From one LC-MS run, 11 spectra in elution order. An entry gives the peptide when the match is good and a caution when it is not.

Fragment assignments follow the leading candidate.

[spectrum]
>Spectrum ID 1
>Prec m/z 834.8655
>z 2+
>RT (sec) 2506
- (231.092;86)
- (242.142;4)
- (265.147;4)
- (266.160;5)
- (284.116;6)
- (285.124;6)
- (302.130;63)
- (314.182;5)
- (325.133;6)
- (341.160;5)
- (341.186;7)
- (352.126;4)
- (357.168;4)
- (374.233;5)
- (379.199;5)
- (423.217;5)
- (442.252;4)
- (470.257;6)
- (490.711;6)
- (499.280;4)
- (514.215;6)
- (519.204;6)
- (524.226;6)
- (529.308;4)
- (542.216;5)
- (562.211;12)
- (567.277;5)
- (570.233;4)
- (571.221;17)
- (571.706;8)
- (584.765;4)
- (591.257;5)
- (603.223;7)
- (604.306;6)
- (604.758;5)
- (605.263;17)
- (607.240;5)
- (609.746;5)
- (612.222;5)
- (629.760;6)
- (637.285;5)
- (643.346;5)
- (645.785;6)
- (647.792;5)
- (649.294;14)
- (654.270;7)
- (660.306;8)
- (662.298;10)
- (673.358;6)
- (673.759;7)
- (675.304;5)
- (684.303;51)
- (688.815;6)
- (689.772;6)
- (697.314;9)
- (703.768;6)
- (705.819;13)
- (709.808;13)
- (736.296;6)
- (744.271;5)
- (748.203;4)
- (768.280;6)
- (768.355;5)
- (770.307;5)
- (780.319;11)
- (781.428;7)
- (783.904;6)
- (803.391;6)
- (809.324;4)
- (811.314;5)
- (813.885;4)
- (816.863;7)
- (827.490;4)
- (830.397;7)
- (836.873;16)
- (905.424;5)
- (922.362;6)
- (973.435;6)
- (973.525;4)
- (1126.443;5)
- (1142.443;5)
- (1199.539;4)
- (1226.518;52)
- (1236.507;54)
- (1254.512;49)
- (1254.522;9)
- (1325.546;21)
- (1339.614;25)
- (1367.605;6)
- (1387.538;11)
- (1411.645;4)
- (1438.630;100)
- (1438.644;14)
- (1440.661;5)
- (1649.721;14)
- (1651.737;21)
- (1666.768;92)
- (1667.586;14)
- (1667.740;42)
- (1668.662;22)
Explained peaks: y3 at 302.130 | y12(2+) at 645.785 | b5 at 542.216 | b7 at 780.319 | b11(2+) at 571.221 | b12 at 1254.522 | b13 at 1367.605 | b13(2+) at 684.303 | b14 at 1438.644 | b15(2+) at 768.355 | b8-H2O at 922.362 | b11-H2O(2+) at 562.211 | b12-H2O at 1236.507 | b13-H2O(2+) at 675.304 | a12 at 1226.518 | a13 at 1339.614
Rank 1: SGSFYHTC[+57.0215]GGSLIAPD (0.99)
Chemical formula: C72H105N19O25S
Precursor error: -5.1 ppm
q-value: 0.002

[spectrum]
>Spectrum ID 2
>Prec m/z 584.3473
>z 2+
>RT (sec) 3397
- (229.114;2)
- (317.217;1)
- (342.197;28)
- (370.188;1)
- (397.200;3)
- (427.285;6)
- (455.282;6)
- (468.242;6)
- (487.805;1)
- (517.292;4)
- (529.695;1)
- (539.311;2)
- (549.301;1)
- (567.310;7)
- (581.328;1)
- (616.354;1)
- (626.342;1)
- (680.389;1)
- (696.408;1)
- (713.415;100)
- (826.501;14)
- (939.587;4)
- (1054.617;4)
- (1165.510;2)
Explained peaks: y5 at 517.292 | y6 at 616.354 | y7 at 713.415 | y8 at 826.501 | y9 at 939.587 | y10 at 1054.617 | b2 at 229.114 | b3 at 342.197 | b4 at 455.282 | a4 at 427.285 | int. PVVEAA at 567.310
Rank 1: IDIIPVVEAAK (0.99)
Chemical formula: C54H94N12O16
Precursor error: -9.4 ppm
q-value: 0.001

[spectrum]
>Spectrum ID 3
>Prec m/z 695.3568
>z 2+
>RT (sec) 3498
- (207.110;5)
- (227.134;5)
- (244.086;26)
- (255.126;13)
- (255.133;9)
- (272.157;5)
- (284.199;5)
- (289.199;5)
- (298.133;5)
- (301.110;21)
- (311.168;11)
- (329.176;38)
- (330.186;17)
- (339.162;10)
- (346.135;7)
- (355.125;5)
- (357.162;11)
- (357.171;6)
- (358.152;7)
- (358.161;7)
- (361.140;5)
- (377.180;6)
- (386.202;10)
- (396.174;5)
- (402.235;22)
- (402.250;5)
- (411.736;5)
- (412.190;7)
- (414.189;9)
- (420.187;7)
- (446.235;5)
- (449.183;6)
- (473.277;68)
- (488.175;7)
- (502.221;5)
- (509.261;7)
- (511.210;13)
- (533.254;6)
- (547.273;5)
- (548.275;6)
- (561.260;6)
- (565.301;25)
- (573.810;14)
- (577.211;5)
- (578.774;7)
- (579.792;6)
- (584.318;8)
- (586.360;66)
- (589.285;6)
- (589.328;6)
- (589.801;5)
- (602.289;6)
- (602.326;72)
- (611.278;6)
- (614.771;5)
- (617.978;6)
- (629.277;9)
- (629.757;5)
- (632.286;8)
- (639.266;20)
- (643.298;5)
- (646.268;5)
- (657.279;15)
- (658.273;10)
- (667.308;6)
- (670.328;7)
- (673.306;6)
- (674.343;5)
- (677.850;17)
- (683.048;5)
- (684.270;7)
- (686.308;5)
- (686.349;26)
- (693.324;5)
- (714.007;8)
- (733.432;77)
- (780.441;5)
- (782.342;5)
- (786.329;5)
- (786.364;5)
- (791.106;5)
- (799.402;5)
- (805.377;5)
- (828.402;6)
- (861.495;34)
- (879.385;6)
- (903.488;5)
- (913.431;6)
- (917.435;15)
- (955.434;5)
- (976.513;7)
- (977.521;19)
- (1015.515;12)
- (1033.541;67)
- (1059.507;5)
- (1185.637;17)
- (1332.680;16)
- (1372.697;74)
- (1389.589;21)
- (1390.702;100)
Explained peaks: y3 at 402.250 | y4 at 473.277 | y5 at 586.360 | y6 at 733.432 | y7 at 861.495 | y8 at 976.513 | y9 at 1033.541 | y10(2+) at 573.810 | y11(2+) at 602.326 | y12 at 1332.680 | b4 at 357.171 | b5 at 414.189 | b7 at 657.279 | b9 at 917.435 | y10-NH3(2+) at 565.301 | b4-H2O at 339.162 | b6-H2O at 511.210 | b7-H2O at 639.266 | b8-H2O at 786.329 | a5 at 386.202 | prec-H2O(2+) at 686.349 | int. GN[+0.9840]Q at 301.110 | int. FLAN at 446.235
Rank 1: GEGLGN[+0.9840]QFLANIR (0.90) / GEGLGNQ[+0.9840]FLANIR (0.05)
The peaks do not settle the modification site.
Chemical formula: C60H96N18O20
Precursor error: -4.2 ppm
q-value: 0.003

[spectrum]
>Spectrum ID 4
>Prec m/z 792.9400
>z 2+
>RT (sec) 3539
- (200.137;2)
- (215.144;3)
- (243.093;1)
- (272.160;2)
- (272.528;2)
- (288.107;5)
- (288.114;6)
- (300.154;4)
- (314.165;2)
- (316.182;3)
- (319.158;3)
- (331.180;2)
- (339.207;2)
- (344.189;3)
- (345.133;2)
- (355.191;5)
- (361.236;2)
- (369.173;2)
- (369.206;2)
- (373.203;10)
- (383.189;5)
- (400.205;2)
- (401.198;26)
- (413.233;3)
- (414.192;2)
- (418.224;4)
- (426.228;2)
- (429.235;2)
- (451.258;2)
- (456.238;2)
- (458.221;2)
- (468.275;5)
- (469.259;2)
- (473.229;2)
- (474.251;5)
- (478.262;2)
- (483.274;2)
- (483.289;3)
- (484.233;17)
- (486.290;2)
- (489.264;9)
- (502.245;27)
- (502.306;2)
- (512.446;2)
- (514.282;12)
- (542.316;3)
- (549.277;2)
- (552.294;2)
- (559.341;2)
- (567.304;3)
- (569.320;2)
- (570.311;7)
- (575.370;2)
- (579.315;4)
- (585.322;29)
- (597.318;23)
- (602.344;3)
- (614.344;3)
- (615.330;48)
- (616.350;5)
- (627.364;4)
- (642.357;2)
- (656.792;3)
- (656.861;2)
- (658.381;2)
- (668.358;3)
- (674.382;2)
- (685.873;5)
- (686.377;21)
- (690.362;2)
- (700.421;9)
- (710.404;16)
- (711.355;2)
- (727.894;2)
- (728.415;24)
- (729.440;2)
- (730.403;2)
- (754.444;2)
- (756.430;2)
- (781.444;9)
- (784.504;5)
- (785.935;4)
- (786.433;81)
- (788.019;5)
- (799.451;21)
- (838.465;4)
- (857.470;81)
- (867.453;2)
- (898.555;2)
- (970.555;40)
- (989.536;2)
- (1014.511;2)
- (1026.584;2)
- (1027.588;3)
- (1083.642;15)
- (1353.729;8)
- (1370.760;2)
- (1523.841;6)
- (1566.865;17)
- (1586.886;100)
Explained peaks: no assignments
Rank 1: unknown

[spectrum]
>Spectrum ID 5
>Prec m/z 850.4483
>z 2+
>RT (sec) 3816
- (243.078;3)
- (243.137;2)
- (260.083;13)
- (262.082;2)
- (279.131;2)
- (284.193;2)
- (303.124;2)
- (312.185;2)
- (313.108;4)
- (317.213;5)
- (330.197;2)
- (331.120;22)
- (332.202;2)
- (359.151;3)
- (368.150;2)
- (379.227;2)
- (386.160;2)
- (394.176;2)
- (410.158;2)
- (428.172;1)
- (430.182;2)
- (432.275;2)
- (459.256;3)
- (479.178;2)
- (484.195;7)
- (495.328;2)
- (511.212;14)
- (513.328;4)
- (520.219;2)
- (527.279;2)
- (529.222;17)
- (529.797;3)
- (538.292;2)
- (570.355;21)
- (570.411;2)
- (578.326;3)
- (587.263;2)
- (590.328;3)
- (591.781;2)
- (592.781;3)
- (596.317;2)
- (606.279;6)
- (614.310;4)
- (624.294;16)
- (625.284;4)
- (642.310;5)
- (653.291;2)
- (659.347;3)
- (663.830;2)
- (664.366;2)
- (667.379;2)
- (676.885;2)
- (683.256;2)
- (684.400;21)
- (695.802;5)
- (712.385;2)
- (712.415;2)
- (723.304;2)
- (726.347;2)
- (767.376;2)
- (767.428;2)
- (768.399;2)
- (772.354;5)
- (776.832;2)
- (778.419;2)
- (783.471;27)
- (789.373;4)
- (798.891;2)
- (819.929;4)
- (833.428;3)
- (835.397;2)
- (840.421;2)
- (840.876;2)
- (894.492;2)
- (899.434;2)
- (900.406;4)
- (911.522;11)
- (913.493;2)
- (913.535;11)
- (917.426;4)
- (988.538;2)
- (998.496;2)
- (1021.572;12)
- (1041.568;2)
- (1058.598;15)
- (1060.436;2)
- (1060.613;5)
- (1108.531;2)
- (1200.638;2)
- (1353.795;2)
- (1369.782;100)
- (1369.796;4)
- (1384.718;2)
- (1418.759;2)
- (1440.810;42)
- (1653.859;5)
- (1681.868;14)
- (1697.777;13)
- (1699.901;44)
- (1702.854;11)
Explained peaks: y3 at 317.213 | y5 at 513.328 | y6 at 570.355 | y7 at 684.400 | y8 at 783.471 | y9 at 911.522 | y10 at 1058.598 | y10(2+) at 529.797 | y13 at 1369.782 | y14 at 1440.810 | y15(2+) at 778.419 | b2 at 260.083 | b3 at 331.120 | b4 at 428.172 | b5 at 529.222 | b6 at 642.310 | b7 at 789.373 | b8 at 917.426 | y7-NH3 at 667.379 | y9-NH3 at 894.492 | y10-NH3 at 1041.568 | y13-NH3(2+) at 676.885 | y14-NH3(2+) at 712.385 | b3-H2O at 313.108 | b4-H2O at 410.158 | b5-H2O at 511.212 | b6-H2O at 624.294 | b8-H2O at 899.434 | b8-NH3 at 900.406 | b9-H2O at 998.496 | a3 at 303.124 | a6 at 614.310 | int. PTLF at 459.256
Rank 1: [+57.0215]-SDAPTLFQVNGPVGLK (0.85)
Chemical formula: C76H122N20O24
Precursor error: -7.1 ppm
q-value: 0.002

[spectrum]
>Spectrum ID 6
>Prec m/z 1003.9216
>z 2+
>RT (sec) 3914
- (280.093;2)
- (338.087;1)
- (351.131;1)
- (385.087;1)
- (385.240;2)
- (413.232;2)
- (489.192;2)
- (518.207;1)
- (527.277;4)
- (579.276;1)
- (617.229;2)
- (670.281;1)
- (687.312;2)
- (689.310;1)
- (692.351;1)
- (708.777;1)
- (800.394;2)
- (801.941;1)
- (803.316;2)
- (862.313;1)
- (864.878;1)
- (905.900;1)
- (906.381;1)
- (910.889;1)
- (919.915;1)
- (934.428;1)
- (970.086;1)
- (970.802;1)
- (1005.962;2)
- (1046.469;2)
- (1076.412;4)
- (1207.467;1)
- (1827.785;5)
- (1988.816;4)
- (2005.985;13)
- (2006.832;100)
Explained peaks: y2 at 280.093 | y3 at 351.131 | y5 at 617.229 | y6 at 803.316 | y9 at 1076.412 | y10 at 1207.467 | y14(2+) at 862.313 | b4 at 413.232 | b5 at 527.277 | b6 at 687.312 | b7 at 800.394 | b9 at 1046.469 | b6-NH3 at 670.281 | b16-H2O(2+) at 905.900 | b16-NH3(2+) at 906.381 | a4 at 385.240 | prec at 2006.832
Rank 1: LGIENC[+57.0215]LMDGTWEHATC[+57.0215] (0.99)
Chemical formula: C83H127N23O29S3
Precursor error: -2.3 ppm
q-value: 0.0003

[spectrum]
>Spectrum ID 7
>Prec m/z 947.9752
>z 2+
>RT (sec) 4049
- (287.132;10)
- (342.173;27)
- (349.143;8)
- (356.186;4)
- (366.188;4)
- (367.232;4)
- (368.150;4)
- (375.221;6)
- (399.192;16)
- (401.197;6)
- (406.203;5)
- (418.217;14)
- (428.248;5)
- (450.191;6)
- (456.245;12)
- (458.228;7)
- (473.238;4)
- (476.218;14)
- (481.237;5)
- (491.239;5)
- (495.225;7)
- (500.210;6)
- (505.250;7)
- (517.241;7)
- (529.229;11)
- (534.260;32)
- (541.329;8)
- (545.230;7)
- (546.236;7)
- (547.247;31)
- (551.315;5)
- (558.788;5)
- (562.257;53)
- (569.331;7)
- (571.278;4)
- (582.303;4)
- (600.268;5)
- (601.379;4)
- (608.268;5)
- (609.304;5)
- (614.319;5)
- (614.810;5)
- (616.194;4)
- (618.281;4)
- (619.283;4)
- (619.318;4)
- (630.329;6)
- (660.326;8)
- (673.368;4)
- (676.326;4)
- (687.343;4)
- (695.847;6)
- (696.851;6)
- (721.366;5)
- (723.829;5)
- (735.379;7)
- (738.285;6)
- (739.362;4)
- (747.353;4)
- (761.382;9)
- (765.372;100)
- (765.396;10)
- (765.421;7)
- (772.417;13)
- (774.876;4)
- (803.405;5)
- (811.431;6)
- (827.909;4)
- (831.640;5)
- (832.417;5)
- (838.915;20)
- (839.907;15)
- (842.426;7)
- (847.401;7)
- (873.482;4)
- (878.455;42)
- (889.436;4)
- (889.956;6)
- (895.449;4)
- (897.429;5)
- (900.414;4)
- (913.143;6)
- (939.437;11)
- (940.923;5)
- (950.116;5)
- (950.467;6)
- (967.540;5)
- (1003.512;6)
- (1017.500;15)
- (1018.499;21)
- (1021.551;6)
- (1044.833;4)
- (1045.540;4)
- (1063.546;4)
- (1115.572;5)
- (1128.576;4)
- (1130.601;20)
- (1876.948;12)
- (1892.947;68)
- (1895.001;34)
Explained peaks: y5 at 505.250 | y7 at 765.372 | y8 at 878.455 | b3 at 342.173 | b4 at 399.192 | b5 at 562.257 | b8 at 847.401 | b10 at 1017.500 | b11 at 1130.601 | y4-NH3 at 401.197 | y7-H2O at 747.353 | b5-NH3 at 545.230 | b9-H2O at 900.414 | a5 at 534.260 | int. SQA at 287.132 | int. YSQA at 450.191 | int. PSTAV at 456.245 | int. PYSQA at 547.247 | int. PYSQAL at 660.326
Rank 1: NVQGYPSTAVLPYSQALS (0.90)
Chemical formula: C85H131N21O28
Precursor error: -6.0 ppm
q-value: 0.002

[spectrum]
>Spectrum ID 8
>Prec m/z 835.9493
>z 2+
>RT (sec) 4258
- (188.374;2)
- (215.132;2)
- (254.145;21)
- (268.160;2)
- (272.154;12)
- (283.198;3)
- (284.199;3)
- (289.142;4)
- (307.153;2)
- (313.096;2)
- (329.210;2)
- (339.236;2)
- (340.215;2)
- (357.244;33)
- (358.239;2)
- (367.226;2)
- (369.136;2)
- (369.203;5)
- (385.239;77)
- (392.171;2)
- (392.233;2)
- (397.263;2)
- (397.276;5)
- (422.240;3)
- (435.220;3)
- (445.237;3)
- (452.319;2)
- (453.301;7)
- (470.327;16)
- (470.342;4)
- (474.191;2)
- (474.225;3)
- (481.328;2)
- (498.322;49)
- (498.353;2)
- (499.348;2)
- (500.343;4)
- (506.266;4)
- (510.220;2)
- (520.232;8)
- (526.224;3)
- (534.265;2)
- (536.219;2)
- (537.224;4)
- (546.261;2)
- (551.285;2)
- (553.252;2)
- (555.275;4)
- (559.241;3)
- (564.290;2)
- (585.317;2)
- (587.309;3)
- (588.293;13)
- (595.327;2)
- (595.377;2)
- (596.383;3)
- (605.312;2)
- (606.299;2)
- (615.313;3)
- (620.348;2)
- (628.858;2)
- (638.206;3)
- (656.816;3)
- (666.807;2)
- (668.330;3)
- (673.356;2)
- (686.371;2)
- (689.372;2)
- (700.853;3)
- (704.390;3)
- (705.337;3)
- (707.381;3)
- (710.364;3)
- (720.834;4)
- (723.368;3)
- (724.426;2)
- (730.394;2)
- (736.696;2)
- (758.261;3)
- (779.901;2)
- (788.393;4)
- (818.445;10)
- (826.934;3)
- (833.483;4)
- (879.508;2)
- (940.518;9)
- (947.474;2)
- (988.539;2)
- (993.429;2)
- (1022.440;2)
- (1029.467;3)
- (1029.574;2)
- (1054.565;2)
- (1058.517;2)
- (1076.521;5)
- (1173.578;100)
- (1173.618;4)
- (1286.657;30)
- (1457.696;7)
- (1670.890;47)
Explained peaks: no assignments
Rank 1: no peptide assigned

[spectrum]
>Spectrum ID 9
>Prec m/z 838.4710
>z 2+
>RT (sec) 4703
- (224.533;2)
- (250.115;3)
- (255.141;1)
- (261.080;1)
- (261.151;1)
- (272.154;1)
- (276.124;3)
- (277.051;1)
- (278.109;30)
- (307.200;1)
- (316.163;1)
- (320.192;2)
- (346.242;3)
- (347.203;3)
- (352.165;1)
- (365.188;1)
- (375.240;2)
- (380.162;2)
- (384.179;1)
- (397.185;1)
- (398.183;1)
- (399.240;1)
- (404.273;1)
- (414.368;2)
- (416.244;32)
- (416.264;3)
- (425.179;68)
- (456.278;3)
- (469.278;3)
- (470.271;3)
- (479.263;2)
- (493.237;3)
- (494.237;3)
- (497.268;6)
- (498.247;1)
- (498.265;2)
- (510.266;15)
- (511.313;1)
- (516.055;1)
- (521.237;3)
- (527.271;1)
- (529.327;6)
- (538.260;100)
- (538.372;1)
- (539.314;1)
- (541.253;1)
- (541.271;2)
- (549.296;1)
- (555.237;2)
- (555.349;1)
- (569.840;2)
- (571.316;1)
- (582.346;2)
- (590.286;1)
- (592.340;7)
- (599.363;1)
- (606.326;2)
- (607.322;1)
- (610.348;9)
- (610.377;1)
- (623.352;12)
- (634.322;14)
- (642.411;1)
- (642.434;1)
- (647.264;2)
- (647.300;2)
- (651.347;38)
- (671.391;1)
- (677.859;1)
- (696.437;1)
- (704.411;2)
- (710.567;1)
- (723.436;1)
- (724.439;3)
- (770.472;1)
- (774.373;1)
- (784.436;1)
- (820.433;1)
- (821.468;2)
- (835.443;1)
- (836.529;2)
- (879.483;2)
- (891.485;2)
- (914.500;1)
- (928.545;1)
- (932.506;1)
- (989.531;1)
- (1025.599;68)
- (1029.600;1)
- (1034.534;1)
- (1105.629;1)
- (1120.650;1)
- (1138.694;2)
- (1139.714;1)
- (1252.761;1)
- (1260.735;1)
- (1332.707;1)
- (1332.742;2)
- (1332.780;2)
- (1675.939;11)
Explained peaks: y4 at 416.244 | y5 at 529.327 | y6 at 642.411 | y7 at 770.472 | y9 at 928.545 | y10 at 1025.599 | y11 at 1138.694 | y11(2+) at 569.840 | b2 at 278.109 | b3 at 425.179 | b4 at 538.260 | b5 at 651.347 | b9 at 1034.534 | y5-H2O at 511.313 | y11-H2O at 1120.650 | a2 at 250.115 | a3 at 397.185 | a4 at 510.266 | a5 at 623.352 | prec at 1675.939 | int. PASQI at 497.268 | int. PASQII at 610.348
Rank 1: [+57.0215]-YGFLLPASQIIPTAK (0.75)

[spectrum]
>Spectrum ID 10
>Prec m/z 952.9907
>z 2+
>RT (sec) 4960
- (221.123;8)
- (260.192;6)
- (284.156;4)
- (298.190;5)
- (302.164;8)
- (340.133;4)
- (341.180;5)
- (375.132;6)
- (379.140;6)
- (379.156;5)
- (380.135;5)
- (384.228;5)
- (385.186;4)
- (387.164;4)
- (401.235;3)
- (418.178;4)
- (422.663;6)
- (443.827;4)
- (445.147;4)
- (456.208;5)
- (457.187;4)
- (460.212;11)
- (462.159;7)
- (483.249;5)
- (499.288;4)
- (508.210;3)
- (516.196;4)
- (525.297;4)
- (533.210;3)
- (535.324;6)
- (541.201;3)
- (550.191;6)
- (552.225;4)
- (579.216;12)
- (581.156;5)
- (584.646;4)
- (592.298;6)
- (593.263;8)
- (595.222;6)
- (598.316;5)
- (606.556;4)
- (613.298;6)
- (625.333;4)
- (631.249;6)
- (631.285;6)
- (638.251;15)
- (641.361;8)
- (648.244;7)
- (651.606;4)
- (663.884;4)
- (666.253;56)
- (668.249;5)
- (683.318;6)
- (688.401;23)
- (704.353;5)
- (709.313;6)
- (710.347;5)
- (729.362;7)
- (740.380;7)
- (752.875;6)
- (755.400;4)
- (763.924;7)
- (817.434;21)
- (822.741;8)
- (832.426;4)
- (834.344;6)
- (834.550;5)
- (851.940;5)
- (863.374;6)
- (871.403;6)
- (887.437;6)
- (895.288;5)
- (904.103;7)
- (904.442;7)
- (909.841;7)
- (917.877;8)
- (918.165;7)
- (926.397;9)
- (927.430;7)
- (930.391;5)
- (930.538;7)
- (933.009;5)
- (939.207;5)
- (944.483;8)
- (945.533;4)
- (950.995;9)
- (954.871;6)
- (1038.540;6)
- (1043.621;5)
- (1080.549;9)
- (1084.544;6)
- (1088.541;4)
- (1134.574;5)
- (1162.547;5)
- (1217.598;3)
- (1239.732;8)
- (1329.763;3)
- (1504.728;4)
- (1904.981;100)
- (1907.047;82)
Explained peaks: y6 at 688.401 | y7 at 817.434 | y8 at 930.538 | y9 at 1043.621 | y11 at 1239.732 | y12(2+) at 663.884 | y14(2+) at 763.924 | b3 at 379.140 | b5 at 579.216 | b6 at 666.253 | b10 at 1088.541 | b11 at 1217.598 | y14-NH3(2+) at 755.400 | b6-H2O at 648.244 | prec-NH3(2+) at 944.483 | prec at 1904.981
Rank 1: [+43.0058]-GFMEASPVLLEPIISMK (0.40)

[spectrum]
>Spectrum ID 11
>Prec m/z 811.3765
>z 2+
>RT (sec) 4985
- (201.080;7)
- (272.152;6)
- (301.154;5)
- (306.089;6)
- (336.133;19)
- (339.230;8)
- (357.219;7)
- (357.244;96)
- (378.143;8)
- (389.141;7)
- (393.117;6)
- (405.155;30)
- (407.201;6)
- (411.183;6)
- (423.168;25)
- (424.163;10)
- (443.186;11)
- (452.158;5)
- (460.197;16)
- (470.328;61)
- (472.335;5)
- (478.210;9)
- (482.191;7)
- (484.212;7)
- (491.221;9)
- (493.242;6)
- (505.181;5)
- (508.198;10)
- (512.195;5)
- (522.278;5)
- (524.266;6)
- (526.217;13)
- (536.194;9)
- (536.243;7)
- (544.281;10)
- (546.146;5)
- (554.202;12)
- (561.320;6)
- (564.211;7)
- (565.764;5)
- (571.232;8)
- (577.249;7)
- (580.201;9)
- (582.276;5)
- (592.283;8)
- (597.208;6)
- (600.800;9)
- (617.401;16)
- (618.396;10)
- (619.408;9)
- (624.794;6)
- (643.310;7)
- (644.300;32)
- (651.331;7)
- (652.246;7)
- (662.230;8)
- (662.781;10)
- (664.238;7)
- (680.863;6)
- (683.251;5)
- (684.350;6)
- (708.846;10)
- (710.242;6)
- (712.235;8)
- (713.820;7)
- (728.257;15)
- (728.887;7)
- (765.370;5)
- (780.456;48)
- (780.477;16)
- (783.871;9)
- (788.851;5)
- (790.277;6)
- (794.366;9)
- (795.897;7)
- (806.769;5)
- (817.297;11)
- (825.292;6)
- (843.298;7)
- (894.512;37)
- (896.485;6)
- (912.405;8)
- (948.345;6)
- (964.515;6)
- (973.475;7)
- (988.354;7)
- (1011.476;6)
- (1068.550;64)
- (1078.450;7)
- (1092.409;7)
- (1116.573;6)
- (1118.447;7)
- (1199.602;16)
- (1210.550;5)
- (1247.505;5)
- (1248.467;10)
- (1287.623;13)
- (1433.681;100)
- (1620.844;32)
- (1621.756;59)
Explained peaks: no assignments
Rank 1: unknown

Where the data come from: Digestion was done with trypsin.